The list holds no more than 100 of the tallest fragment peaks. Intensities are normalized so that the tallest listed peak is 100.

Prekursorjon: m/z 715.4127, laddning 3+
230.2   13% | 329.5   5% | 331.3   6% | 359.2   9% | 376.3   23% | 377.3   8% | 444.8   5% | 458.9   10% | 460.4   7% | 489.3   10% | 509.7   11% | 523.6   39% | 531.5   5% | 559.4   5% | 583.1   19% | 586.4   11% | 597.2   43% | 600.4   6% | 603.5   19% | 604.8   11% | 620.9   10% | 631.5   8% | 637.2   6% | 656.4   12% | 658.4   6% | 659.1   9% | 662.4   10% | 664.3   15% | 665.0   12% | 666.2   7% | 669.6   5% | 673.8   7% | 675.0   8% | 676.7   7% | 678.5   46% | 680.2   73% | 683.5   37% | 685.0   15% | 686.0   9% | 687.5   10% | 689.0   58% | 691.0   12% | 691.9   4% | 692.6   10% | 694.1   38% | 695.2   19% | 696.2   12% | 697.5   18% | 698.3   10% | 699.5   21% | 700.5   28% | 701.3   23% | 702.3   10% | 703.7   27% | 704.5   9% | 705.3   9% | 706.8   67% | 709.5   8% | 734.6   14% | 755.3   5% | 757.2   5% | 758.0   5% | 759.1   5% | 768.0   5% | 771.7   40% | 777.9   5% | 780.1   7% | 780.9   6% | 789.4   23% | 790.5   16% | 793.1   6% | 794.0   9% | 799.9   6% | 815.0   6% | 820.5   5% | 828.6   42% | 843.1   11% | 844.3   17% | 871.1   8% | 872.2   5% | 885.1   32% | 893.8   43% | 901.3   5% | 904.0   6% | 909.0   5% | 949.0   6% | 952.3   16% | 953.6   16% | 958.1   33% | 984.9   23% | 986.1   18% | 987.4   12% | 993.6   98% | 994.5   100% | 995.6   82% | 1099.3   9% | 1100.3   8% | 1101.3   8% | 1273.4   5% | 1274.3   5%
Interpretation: (tmt)-ETVK(tmt)EFYGENIK(tmt) (99%)
PTMs: a TMT 6/10/11-plex tag on the N-terminus, a TMT 6/10/11-plex tag on K4 and a TMT 6/10/11-plex tag on K12 | Elemental formula: C90[13C]12H161N18[15N]3O28 | Monoisotopic mass: 2143.2134 Da | Precursor error: +1.4 ppm | Bonds covered: 11 of 11 | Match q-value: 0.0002 | Protein: Aldehyde dehydrogenase family 3 member A2 (ALDH3A2, P51648) | Species: Homo sapiens
Explained peaks: 376.3 y1; 489.3 y2; 603.5 y3; 789.4 y5; 794.0 y9²⁺; 843.1 y10²⁺; 893.8 y11²⁺; 359.2 b1; 460.4 b2; 559.4 b3; 458.9 b4²⁺; 523.6 b5²⁺; 597.2 b6²⁺; 678.5 b7²⁺; 706.8 b8²⁺; 771.7 b9²⁺; 828.6 b10²⁺; 885.1 b11²⁺; 586.4 y3-NH3; 331.3 a1; 709.5 p-H2O³⁺; 377.3 y1 isotope

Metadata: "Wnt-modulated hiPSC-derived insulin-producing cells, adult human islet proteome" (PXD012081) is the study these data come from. The specimen is from Homo sapiens. Experimental condition: run type: fraction series; material: hiPSC-derived pancreatic endocrine cells and adult pancreatic islets (mixed in TMT pool); extract: basic pH reversed-phase peptide fraction. The proteins had been digested by trypsin. For these measurements the instrument was Orbitrap Fusion and fragmentation was done by CID. Expect fragment mass errors of up to 0.5 m/z.